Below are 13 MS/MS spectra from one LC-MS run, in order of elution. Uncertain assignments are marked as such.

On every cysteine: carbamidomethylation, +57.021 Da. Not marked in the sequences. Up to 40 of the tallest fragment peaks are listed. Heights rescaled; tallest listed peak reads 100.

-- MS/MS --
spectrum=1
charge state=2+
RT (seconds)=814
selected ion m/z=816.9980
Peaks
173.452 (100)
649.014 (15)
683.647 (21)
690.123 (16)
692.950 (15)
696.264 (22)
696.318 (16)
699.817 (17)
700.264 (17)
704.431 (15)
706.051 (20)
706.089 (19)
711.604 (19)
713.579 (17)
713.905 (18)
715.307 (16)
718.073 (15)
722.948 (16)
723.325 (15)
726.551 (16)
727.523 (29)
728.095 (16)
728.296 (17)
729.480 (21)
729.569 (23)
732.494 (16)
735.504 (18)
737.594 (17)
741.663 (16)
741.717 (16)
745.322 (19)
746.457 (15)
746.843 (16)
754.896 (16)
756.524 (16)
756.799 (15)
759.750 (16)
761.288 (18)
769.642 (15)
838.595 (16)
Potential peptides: none found

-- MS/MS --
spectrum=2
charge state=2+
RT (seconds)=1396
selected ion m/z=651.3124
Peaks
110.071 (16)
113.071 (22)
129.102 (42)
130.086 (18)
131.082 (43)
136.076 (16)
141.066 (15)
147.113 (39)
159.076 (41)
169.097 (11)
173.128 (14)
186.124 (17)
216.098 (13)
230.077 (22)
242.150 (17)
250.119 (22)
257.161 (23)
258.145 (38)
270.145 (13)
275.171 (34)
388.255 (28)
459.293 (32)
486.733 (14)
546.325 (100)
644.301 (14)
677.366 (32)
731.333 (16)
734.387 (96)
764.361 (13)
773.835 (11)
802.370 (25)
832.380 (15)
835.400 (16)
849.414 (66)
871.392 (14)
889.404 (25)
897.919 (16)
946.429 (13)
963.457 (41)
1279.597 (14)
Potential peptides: no reliable match

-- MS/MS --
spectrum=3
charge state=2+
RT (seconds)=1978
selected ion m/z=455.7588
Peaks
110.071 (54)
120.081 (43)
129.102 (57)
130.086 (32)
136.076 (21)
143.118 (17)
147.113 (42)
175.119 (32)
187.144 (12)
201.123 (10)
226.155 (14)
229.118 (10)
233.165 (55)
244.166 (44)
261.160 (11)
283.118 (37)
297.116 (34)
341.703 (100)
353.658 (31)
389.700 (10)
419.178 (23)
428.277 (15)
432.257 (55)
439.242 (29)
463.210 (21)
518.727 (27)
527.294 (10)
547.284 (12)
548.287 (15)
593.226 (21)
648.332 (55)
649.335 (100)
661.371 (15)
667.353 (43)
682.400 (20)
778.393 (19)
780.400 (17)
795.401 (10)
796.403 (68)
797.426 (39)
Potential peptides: {"IDARPNPK": 0.75}
Labelled peaks: 147.113 y1+, 244.166 y2+, 682.400 y6+, 341.703 y6++, 797.426 y7+, 229.118 b2+, 667.353 b6+, 129.102 y1-H2O+, 130.086 y1-NH3+, 226.155 y2-H2O+, 780.400 y7-NH3+, 201.123 a2+, 439.242 internal ARPN

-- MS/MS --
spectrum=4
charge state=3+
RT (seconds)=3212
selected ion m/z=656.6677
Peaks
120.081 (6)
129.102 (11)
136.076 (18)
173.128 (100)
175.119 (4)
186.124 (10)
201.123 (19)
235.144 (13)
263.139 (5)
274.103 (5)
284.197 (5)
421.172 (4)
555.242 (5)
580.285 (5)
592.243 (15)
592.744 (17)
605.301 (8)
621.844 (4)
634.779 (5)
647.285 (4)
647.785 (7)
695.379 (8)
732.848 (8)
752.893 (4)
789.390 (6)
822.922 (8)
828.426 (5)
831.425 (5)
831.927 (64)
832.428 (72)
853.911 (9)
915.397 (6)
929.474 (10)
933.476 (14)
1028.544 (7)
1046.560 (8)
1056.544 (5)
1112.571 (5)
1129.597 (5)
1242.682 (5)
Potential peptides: no reliable match

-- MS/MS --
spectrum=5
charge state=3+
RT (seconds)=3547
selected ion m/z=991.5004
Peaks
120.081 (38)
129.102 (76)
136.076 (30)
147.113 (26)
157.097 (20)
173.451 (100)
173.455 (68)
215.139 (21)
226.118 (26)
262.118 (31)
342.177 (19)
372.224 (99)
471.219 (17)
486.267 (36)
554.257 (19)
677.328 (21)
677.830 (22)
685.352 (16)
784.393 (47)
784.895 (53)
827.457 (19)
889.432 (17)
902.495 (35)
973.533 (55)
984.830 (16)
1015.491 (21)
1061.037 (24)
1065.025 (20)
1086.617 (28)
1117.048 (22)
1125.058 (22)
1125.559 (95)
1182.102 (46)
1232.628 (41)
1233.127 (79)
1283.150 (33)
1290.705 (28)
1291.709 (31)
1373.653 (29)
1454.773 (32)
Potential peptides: not identified

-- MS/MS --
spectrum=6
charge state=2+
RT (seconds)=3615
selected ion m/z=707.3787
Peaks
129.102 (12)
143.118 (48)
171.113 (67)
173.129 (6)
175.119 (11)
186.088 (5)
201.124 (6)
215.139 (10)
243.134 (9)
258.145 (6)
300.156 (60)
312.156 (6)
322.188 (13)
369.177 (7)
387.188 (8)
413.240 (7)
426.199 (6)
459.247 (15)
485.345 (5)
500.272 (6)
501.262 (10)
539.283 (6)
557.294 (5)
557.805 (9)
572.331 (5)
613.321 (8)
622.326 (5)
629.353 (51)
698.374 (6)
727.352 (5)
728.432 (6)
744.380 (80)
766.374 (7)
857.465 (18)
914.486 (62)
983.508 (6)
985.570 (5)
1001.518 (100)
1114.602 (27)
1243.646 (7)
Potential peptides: unassigned

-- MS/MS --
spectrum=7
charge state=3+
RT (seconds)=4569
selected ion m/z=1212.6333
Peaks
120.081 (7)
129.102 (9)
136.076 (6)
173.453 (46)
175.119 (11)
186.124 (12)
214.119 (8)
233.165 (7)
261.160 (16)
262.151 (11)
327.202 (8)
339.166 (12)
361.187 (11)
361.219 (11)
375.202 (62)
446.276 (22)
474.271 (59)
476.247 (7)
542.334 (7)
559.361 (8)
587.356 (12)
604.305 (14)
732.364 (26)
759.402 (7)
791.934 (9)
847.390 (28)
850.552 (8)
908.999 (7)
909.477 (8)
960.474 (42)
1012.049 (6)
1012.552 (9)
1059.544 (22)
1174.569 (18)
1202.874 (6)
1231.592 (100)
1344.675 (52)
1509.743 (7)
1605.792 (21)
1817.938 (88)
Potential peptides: no confident match

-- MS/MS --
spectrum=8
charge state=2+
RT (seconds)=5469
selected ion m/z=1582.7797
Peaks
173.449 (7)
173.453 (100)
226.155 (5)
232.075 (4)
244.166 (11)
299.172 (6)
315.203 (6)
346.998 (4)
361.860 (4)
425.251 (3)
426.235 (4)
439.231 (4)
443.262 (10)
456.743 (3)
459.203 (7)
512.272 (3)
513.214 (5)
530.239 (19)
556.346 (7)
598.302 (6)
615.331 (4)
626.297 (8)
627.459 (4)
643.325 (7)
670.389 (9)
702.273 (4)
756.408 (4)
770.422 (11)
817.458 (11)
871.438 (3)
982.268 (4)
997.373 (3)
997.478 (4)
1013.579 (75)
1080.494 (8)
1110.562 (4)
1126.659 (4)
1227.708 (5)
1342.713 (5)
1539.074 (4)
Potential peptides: unassigned

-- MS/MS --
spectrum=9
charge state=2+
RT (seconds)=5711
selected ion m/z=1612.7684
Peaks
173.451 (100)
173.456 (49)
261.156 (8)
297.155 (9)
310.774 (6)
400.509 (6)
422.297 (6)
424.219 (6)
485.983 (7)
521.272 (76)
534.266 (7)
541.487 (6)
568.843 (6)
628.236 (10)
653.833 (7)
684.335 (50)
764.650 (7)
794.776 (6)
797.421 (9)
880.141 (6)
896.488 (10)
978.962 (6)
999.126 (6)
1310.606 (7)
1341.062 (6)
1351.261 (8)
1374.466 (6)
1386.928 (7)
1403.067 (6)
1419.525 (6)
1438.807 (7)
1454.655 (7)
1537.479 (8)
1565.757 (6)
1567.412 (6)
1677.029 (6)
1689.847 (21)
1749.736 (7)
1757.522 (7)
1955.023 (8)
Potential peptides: unassigned

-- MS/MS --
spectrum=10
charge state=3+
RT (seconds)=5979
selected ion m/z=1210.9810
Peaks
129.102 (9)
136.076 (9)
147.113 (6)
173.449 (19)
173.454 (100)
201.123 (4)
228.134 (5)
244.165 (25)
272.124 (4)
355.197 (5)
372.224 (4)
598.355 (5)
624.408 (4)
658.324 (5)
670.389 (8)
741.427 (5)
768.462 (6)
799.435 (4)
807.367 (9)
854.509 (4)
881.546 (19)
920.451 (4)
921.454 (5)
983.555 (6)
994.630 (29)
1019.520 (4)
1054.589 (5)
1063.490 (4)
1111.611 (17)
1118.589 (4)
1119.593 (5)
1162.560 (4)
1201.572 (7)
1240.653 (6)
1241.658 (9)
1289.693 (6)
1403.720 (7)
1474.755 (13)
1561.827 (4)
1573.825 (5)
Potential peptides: no peptide assigned

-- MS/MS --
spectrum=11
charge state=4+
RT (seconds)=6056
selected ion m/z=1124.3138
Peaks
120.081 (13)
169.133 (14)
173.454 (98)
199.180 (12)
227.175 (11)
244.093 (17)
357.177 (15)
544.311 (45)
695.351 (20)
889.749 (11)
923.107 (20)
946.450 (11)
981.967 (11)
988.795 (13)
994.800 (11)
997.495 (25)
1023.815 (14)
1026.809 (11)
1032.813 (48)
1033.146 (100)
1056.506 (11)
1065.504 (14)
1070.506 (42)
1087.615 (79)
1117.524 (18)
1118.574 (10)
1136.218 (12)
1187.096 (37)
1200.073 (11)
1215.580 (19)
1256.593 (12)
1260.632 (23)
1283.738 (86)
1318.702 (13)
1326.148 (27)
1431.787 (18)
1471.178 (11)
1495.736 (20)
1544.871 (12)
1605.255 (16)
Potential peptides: none found

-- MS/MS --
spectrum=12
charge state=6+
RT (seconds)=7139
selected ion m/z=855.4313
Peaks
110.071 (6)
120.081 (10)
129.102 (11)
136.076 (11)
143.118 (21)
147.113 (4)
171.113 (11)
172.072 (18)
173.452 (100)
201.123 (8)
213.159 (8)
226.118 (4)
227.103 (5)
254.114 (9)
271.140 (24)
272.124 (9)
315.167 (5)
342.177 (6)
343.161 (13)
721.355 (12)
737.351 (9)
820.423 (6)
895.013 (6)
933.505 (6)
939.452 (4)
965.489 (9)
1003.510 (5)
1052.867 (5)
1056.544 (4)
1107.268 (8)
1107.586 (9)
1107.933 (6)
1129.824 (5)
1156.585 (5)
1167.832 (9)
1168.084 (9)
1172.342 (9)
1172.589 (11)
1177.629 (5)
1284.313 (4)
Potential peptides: not identified

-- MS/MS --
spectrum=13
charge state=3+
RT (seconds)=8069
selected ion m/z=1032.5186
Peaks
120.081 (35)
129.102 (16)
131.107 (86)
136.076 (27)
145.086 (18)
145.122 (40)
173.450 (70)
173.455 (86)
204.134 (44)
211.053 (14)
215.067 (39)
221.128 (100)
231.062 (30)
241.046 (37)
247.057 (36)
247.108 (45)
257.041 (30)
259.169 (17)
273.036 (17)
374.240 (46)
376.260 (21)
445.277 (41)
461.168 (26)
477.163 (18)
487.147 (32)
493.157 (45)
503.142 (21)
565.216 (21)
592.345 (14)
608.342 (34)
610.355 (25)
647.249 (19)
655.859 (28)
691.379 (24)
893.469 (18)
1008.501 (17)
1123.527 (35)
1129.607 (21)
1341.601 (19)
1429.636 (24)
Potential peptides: no reliable match
Part of the spectrum fits: ATGPLGLGQLGYVTAFTSSM(ox)DDGEVYAGLGK, 3+, precursor 1031.17. Ions: 204.134 y2+, 374.240 y4+, 445.277 y5+, 608.342 y6+, 610.355 b7+, 893.469 y9+, 1008.501 y10+, 1123.527 y11+

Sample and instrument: Organisms in this study: Sulfurospirillum multivorans and Sulfurospirillum cavolei NBRC 109482. Cells lysed by bead mill; crude extract run briefly into SDS gel, band excised, reduced, alkylated, trypsin digested, ZipTip desalted; nano-LC C18 90 min gradient, Orbitrap Fusion DDA with HCD. The digestion used trypsin. Fragmentation was carried out by HCD, with Orbitrap Fusion as the instrument.